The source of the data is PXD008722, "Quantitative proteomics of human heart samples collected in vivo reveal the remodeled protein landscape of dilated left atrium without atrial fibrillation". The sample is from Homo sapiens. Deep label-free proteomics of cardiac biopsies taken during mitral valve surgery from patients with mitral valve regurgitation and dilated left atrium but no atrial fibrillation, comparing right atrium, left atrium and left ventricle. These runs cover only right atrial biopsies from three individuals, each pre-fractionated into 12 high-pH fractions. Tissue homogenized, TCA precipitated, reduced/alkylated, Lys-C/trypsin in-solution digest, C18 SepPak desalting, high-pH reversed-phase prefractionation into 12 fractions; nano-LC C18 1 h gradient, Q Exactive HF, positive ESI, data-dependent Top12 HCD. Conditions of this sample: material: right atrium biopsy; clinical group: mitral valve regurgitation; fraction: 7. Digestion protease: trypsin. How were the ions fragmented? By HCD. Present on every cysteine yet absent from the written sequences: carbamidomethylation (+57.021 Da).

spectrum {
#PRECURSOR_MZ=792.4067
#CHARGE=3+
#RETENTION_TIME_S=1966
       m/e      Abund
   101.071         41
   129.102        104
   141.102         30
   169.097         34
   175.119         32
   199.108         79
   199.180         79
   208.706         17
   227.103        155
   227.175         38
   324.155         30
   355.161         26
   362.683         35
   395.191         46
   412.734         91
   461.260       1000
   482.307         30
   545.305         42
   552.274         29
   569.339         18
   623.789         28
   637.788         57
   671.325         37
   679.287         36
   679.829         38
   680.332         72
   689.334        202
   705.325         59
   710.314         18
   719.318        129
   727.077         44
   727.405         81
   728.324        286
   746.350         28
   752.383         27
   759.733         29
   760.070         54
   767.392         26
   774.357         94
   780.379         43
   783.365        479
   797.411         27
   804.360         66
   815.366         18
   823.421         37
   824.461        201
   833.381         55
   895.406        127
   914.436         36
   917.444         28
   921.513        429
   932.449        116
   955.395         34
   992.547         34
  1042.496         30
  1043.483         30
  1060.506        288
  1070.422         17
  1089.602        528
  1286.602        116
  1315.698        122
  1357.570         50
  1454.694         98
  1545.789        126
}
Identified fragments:
- immonium Q, 101.07
- PA-CO internal, 141.10
- PA internal, 169.10
- y1, 175.12
- b2-NH3, 227.10
- PEP internal, 324.16
- QPE internal, 355.16
- PEPA internal, 395.19
- y8(2+), 412.73
- y9(2+), 461.26
- y4, 482.31
- y11(2+), 545.31
- y5, 569.34
- y7, 727.41
- b6, 746.35
- b7-H2O, 815.37
- y8, 824.46
- b7, 833.38
- b8-H2O, 914.44
- y9, 921.51
- b8, 932.45
- y10, 992.55
- b9-H2O, 1042.50
- b9-NH3, 1043.48
- b9, 1060.51
- y11, 1089.60
- b11, 1286.60
- y13, 1315.70
- b13, 1454.69
Hits:
* KDITQCSVQPEPAPPSASPLPR: 0.99
Mods: only the fixed ones
Formula: C102H167N29O34S
Precursor error: +1.3 ppm
Matched intensity: 59%
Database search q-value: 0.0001
Source protein: Xin actin-binding repeat-containing protein 1 (XIRP1, Q702N8)
Protein positions: 1722-1743
Organism: Homo sapiens
Stretches of unproven order: K1-C6, P10-E11, S16-A17, P19-P21